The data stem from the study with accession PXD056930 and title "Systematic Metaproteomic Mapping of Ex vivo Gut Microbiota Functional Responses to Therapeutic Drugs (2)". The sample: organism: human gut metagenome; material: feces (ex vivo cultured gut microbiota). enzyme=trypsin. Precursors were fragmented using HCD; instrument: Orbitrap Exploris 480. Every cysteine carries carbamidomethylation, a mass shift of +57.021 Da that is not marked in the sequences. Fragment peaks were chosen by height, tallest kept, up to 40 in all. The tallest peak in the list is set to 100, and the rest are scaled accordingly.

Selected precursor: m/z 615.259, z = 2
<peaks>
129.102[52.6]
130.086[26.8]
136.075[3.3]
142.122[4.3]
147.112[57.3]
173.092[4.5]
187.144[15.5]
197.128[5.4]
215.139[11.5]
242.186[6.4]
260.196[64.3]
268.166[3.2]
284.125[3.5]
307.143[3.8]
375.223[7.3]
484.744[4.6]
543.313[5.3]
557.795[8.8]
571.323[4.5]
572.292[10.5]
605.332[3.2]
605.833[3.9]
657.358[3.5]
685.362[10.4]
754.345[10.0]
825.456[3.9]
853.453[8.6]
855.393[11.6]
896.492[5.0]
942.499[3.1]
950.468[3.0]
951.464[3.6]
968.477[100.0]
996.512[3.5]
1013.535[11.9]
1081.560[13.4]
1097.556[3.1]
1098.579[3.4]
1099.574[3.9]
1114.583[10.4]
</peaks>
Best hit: KMTGAGMMDCK
Confidence: uncertain, 60%
Measured neutral mass: 1228.503 Da
What each peak is: 129.10 y1-H2O; 130.09 y1-NH3; 147.11 y1; 307.14 y2
Likely co-fragmented peptide: ITAERNPADLK/2 at m/z 614.34, with 215.14 b2; 260.20 y2; 375.22 y3; 543.31 y5; 571.32 b5; 657.36 y6; 685.36 b6; 853.45 b8; 942.50 y8; 968.48 b9; 1013.54 y9; 1081.56 b10; 1114.58 y10